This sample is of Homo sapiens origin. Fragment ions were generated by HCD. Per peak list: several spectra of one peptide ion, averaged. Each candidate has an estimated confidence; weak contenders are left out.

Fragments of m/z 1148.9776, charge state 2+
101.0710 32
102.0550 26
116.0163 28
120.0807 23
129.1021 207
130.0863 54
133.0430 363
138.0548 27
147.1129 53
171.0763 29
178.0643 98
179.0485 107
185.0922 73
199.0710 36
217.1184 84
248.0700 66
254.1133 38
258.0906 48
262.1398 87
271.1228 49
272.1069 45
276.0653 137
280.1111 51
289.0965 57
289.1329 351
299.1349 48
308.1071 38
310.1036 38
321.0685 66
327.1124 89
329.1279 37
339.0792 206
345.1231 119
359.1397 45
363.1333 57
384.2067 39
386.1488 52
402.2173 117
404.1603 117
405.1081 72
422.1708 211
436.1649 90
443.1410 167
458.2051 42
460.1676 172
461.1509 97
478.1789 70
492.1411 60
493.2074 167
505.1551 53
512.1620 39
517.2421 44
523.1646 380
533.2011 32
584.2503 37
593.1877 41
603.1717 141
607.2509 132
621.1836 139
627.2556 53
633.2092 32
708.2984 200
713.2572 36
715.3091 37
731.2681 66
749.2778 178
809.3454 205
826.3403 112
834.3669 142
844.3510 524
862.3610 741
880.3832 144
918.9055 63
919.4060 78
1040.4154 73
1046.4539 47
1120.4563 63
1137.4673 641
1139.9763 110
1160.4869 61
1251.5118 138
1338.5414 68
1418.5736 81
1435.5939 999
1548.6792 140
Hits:
#1 ESEDC[Carbamidomethyl]KLPSNPC[Carbamidomethyl]ATTNAC[Carbamidomethyl]DK | high
Modified residues: carbamidomethylation on C5, carbamidomethylation on C12 and carbamidomethylation on C18; Bond coverage: 16 of 19; From protein: Keratin, type I cuticular Ha3-I (KRT33A, O76009); Residues: 361-380; Protein's organism: Homo sapiens; Residues whose order the peaks leave open: E1-D4
Fragment assignments:
102.0550,a_1+
129.1021,y_1-H2O+
130.0863,y_1-NH3+
133.0430,imm C(cam)
147.1129,y_1+
185.0922,internal PS
199.0710,b_2-H2O+
248.0700,internal DC[Carbamidomethyl]-CO
258.0906,internal PC[Carbamidomethyl]
262.1398,y_2+
276.0653,internal DC[Carbamidomethyl]
289.1329,internal C[Carbamidomethyl]K
299.1349,internal PSN
329.1279,internal PC[Carbamidomethyl]A
402.2173,internal C[Carbamidomethyl]KL
404.1603,y_3-H2O+
405.1081,internal EDC[Carbamidomethyl]
422.1708,y_3+
443.1410,b_4-H2O+
461.1509,b_4+
492.1411,internal SEDC[Carbamidomethyl]
493.2074,y_4+
517.2421,internal DC[Carbamidomethyl]KL
533.2011,internal EDC[Carbamidomethyl]K
593.1877,a_5+
603.1717,b_5-H2O+
607.2509,y_5+
621.1836,b_5+
627.2556,internal PSNPC[Carbamidomethyl]A
708.2984,y_6+
731.2681,b_6-H2O+
749.2778,b_6+
809.3454,y_7+
834.3669,a_7+
844.3510,b_7-H2O+
862.3610,b_7+
880.3832,y_8+
918.9055,y_16++
919.4060,y_16++ isotope
1040.4154,y_9+
1046.4539,b_9+
1137.4673,y_10+
1139.9763,parent-H2O++
1160.4869,b_10+
1251.5118,y_11+
1338.5414,y_12+
1418.5736,y_13-NH3+
1435.5939,y_13+
1548.6792,y_14+